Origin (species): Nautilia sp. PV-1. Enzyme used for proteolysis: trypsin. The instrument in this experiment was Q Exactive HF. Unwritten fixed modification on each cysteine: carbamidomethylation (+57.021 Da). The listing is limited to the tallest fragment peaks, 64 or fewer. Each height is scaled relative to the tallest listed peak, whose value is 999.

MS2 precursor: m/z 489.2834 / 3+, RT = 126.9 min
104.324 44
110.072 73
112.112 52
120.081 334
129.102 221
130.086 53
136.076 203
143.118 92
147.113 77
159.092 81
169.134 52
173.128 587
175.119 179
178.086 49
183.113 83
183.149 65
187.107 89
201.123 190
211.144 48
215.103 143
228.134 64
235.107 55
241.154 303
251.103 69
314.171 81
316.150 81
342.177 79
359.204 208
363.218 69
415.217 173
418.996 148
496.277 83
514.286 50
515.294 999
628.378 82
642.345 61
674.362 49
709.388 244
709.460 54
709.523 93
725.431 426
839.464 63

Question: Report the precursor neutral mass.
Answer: Mass (neutral) 1464.828 Da, computed as (m/z − 1.00728) × 3.

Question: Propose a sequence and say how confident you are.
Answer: TVDVVLNPLGVPSR [99%]

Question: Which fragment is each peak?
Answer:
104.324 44 n/a
110.072 73 n/a
112.112 52 n/a
120.081 334 n/a
129.102 221 n/a
130.086 53 n/a
136.076 203 n/a
143.118 92 n/a
147.113 77 n/a
159.092 81 n/a
169.134 52 n/a
173.128 587 a2
175.119 179 y1
178.086 49 n/a
183.113 83 b2-18
183.149 65 internal PL-28
187.107 89 internal VD-28
201.123 190 b2
211.144 48 internal PL
215.103 143 internal VD
228.134 64 internal LN
235.107 55 n/a
241.154 303 n/a
251.103 69 n/a
314.171 81 internal VDV
316.150 81 b3
342.177 79 y3-17
359.204 208 y3
363.218 69 y7^2
415.217 173 b4
418.996 148 n/a
496.277 83 b5-18
514.286 50 b5
515.294 999 y5
628.378 82 y6
642.345 61 n/a
674.362 49 n/a
709.388 244 n/a
709.460 54 n/a
709.523 93 n/a
725.431 426 y7
839.464 63 n/a